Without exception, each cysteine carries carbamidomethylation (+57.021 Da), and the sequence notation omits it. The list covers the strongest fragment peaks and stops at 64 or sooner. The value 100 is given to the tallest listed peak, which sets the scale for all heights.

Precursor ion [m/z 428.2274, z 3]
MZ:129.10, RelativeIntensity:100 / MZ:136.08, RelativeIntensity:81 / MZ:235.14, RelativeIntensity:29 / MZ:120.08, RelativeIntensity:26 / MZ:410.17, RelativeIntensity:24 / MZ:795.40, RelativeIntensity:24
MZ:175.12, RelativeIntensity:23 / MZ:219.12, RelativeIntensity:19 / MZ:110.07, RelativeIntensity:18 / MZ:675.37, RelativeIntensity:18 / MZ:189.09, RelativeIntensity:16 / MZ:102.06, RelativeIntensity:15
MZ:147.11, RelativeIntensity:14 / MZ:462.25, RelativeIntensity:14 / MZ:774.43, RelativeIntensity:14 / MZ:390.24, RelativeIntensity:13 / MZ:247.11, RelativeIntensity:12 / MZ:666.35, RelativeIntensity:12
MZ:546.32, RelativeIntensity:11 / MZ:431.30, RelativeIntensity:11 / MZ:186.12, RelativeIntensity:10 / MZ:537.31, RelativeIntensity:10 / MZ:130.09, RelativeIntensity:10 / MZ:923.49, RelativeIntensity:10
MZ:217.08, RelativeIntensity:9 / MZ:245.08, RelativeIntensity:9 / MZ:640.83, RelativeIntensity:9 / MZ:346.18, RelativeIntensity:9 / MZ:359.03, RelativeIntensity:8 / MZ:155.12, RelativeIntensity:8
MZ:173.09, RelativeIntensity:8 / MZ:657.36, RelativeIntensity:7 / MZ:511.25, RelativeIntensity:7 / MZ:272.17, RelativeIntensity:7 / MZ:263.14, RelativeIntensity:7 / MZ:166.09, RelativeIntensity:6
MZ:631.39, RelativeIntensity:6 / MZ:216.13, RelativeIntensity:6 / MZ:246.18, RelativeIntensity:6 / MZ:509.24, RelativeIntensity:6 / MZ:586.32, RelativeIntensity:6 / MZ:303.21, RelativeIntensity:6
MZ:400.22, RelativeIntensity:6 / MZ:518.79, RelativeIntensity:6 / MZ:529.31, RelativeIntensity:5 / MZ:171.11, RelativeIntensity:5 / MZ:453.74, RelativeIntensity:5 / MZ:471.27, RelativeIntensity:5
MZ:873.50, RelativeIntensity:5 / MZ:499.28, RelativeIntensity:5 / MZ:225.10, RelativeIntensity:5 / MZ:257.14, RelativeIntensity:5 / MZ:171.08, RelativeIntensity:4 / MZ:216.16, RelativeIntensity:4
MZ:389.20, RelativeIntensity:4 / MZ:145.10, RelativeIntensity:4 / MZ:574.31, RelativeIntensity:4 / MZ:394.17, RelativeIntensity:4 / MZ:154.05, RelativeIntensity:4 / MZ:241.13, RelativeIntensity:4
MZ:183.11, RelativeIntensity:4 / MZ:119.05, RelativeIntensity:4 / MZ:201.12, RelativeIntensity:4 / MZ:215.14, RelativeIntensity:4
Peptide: YVM(ox)VVEDGKVK
Est. probability: 99%
Competing matches: n/a
Modified residues: oxidation on M3
Molecular formula: C57H95N13O18S
Theoretical neutral mass: 1281.6639 Da
Mass error: -2.7 ppm
Share of listed intensity explained: 49%
Observed mass: 1281.660 Da
Ion assignments:
102.06	Imm-E
129.10	y1-H2O
130.09	y1-NH3
136.08	Imm-Y
147.11	y1
235.14	a2
246.18	y2
263.14	b2
346.18	b3-CH4SO
400.22	internal DGKV
410.17	b3
431.30	y4
509.24	b4
546.32	y5
657.36	y6-H2O
675.37	y6
774.43	y7
873.50	y8

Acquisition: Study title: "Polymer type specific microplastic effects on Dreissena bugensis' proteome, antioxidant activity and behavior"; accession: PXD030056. Species of origin: Dreissena rostriformis bugensis. Experimental condition: material: digestive gland. The digestion used trypsin. Instrument | Q Exactive HF-X.